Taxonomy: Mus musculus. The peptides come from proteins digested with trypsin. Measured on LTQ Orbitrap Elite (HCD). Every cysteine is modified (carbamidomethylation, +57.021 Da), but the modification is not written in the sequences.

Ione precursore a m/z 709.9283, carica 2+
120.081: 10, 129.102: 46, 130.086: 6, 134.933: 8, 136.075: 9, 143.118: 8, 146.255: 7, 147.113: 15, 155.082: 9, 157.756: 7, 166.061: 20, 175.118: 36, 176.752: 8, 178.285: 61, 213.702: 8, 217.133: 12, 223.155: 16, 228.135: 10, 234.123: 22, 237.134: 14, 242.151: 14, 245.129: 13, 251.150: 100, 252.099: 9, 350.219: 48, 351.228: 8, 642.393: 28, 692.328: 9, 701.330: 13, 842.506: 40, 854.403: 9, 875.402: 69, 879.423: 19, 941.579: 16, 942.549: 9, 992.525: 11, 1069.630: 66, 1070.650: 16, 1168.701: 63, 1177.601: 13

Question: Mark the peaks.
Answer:
* 175.12 = y1
* 642.39 = y5
* 842.51 = y7
* 941.58 = y8
* 1069.63 = y9
* 1168.70 = y10
* 251.15 = b2
* 350.22 = b3
* 223.16 = a2
* 228.14 = int(VQ)
* 237.13 = int(HV)

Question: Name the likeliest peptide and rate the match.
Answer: LHVQVTVPEKIR, 99%

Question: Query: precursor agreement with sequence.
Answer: Theoretical m/z 709.9275; mass error +1.1 ppm.